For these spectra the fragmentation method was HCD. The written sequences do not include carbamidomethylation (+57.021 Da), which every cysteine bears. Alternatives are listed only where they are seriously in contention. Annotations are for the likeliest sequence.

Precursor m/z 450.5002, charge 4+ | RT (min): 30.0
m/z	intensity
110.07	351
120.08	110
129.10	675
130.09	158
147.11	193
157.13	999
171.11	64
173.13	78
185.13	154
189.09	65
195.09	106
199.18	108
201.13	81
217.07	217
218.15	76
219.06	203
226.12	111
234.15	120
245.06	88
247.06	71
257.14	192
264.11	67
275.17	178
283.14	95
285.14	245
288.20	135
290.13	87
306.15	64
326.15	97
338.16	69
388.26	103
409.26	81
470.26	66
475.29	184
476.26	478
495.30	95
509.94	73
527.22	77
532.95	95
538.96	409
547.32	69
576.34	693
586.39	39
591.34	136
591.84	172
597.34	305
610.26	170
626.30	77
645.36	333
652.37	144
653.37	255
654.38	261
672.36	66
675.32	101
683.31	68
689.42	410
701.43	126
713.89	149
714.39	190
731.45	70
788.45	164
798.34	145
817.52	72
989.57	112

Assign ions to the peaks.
{"147.11": "y1", "218.15": "y2", "275.17": "y3", "388.26": "y4", "475.29": "y5", "576.34": "y6", "689.42": "y7", "817.52": "y8", "409.26": "y8²⁺", "989.57": "y10", "645.36": "y14²⁺", "713.89": "y15²⁺", "476.26": "y15³⁺", "509.94": "y16³⁺", "538.96": "y17³⁺", "185.13": "b2", "129.10": "y1-H2O", "130.09": "y1-NH3", "201.13": "y2-NH3", "157.13": "a2", "171.11": "int. LG", "189.09": "int. ST", "195.09": "int. HG", "326.15": "int. STH", "110.07": "immonium H", "714.39": "y15²⁺ iso1"}

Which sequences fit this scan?
AISTHGGSVGDKITSLGAK - 99%

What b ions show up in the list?
b2.

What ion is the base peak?
That's a2 at m/z 157.13, in other words the first 2 residues (AI), charge 1+, minus CO.

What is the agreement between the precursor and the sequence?
The error is +7.3 ppm relative to the theoretical m/z of 450.4969.

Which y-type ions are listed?
y1, y2, y3, y4, y5, y6, y7, y8, y10, y14, y15, y16 and y17.